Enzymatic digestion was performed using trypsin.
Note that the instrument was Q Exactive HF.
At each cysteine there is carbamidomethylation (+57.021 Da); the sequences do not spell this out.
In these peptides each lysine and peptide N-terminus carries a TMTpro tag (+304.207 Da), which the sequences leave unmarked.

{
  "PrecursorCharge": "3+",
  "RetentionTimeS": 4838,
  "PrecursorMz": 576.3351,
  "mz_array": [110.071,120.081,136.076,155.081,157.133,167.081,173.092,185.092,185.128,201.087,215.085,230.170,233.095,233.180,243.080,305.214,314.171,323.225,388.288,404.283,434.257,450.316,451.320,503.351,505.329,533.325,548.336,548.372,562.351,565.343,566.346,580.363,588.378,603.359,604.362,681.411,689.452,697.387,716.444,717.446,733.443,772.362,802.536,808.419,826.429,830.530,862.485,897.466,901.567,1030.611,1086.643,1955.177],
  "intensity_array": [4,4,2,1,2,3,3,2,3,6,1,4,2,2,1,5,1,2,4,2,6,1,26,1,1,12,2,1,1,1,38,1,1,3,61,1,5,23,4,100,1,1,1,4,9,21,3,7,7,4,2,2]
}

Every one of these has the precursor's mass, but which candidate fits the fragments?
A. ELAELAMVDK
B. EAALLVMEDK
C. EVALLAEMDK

EVALLAEMDK, choice C. The number of matched b and y ions is 3 for A, 5 for B and 12 for C.

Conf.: 99%
Interpreted peaks: b4 717.446, b3 604.362, y2 566.346, y1 451.320, y3 697.387, b5 830.530, b2 533.325, y4 826.429, y5 897.466, b6 901.567, b1 434.257, int. AE 201.087, cleaved tag 305.214, a4 689.452, b7 1030.611, y4-H2O 808.419, int. AL 185.128, int. AE-CO 173.092, int. AL-CO 157.133, y2-H2O 548.336, a5 802.536, a2 505.329, int. LAE 314.171